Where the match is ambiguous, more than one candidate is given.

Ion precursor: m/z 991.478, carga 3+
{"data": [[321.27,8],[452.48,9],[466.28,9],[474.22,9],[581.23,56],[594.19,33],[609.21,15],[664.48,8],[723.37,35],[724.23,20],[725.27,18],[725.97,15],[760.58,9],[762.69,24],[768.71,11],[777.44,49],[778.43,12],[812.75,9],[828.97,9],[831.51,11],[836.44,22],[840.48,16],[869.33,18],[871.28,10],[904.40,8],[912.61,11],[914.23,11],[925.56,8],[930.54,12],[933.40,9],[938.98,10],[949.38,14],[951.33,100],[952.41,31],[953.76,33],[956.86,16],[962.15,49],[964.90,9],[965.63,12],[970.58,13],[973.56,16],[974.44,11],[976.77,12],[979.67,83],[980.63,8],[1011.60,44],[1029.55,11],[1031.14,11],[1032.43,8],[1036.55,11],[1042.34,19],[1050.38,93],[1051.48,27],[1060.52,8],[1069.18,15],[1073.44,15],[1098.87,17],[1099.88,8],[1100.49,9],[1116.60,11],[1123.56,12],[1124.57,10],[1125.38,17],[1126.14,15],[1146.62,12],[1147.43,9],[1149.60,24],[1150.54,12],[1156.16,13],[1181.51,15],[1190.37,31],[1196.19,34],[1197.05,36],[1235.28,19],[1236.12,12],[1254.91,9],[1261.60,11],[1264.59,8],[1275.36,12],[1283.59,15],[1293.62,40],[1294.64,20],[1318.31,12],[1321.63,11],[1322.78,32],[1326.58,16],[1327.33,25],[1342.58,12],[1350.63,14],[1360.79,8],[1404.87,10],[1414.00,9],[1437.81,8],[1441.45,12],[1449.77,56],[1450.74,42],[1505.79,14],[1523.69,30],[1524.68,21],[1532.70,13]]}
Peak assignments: 321.27 y3 +SSK; 594.19 y6 +EGS; 723.37 y7 +E; 836.44 y8 +L; 951.33 y9 +D; 1050.38 y10 +V; 1149.60 y11 +V; 1264.59 y12 +D; 1321.63 y13 +G; 1523.69 y15 +SD; 840.48 y17 2+ +GV; 925.56 y19 2+ +GL; 1197.05 y25 2+; 581.23 b6; 777.44 b8 +PV; 1036.55 b11 +GDS; 1123.56 b12 +S; 1293.62 b14 +GL; 1350.63 b15 +G; 1449.77 b16 +V; 912.61 b20 2+; 962.15 b21 2+ +V; 1011.60 b22 2+ +V; 1069.18 b23 2+ +D; 1190.37 b25 2+ +LE; 1283.59 b27 2+ +EG; 1326.58 b28 2+ +S; 933.40 y9-H2O; 1116.60 b24-H2O 2+; 724.23 y7 M+1; 778.43 b8 M+1; 952.41 y9 M+1; 1051.48 y10 M+1; 1124.57 b12 M+1; 1150.54 y11 M+1; 1294.64 b14 M+1; 1450.74 b16 M+1; 1524.68 y15 M+1
ID: LLGPAEPVGDSSGLGVSDGDVVDLEEGSSSK (almost certain, 99%)
Chemical formula: C124H202N32O52
Intensity explained: 54%

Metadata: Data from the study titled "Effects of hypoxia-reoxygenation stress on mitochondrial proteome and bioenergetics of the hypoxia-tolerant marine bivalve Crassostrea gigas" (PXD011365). Sample species: Magallana gigas. The sample: material: gill mitochondria; extract: phosphoprotein-enriched mitochondrial proteins. The enzyme used for digestion was trypsin. The fragment scans are low resolution (about ±0.5 m/z).